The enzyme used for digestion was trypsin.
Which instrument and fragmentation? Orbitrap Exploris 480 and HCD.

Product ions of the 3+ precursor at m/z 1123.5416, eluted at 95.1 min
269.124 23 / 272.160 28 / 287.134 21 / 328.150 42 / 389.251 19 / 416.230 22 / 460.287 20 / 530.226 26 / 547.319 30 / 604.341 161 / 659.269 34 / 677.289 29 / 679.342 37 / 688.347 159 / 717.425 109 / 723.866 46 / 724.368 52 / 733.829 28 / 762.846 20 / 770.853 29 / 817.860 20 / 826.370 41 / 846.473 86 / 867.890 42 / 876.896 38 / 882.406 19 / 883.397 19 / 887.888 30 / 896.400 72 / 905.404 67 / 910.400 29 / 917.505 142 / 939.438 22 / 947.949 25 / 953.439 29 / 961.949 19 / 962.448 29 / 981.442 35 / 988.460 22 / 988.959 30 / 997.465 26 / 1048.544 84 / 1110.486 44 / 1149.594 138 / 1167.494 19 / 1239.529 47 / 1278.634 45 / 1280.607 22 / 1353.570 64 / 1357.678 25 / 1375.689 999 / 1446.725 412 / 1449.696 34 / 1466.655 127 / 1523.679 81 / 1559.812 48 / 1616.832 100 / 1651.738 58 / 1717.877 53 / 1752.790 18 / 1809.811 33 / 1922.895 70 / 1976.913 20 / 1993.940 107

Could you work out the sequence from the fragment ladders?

For the precursor at m/z 1123.5416 in charge state 3+, the neutral mass is 3367.603 Da.

The y ions, taken from the C-terminus, build up from water plus a proton (19.018):
y? 389.251: +370.233 = a stretch that the mass alone does not identify
y? 460.287: +71.036 = A
y? 547.319: +87.032 = S
y? 604.341: +57.022 = G
y? 717.425: +113.084 = L/I
y? 846.473: +129.048 = E
y? 917.505: +71.032 = A
y? 1048.544: +131.039 = M
y? 1149.594: +101.050 = T
y? 1278.634: +129.040 = E
y? 1375.689: +97.055 = P
y? 1446.725: +71.036 = A
y? 1559.812: +113.087 = L/I
y? 1616.832: +57.020 = G
y? 1717.877: +101.045 = T
How far from the last y ion to MH+? 1650.73 = a stretch that the mass alone does not identify

b ladder (N-terminus first), start = proton (1.007):
b? 910.400: +909.393 = a stretch that the mass alone does not identify
b? 981.442: +71.042 = A
b? 1110.486: +129.044 = E
b? 1239.529: +129.043 = E
b? 1353.570: +114.041 = N
b? 1466.655: +113.085 = L/I
b? 1523.679: +57.024 = G
b? 1651.738: +128.059 = Q
b? 1752.790: +101.052 = T
b? 1809.811: +57.021 = G
b? 1922.895: +113.084 = L/I
b? 1993.940: +71.045 = A

These steps get as far as <gap 909.393>AEENLGQTGLAPETMAELGSA<gap 370.233>, leaving the gaps open. L = Leu or Ile.

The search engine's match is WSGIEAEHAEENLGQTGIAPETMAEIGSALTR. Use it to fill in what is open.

Gap 909.393 -> WSGIEAEH (909.398)
Gap 370.233 -> LTR (370.233)
Peptide mass: 3367.599 Da (calculated).

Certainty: 99%
Peaks accounted for:
269.124	internal GQT-H2O
272.160	internal TGI
287.134	internal GQT
328.150	internal PET
389.251	y3
460.287	y4
530.226	internal PETMA
547.319	y5
604.341	y6
659.269	internal PETMAE
677.289	b12++
679.342	y13-H2O++
688.347	y13++
717.425	y7
723.866	y14++
724.368	y14++ isotope
733.829	b13++
817.860	b15-NH3++
826.370	b15++
846.473	y8
867.890	b16-H2O++
876.896	b16++
882.406	a8
896.400	b17-H2O++
905.404	b17++
910.400	b8
917.505	y9
953.439	b18-NH3++
961.949	b18++
962.448	b18++ isotope
981.442	b9
988.460	b19-H2O++
988.959	b19-NH3++
997.465	b19++
1048.544	y10
1110.486	b10
1149.594	y11
1239.529	b11
1278.634	y12
1353.570	b12
1357.678	y13-H2O
1375.689	y13
1446.725	y14
1466.655	b13
1523.679	b14
1559.812	y15
1616.832	y16
1651.738	b15
1717.877	y17
1752.790	b16
1809.811	b17
1922.895	b18
1976.913	b19-NH3
1993.940	b19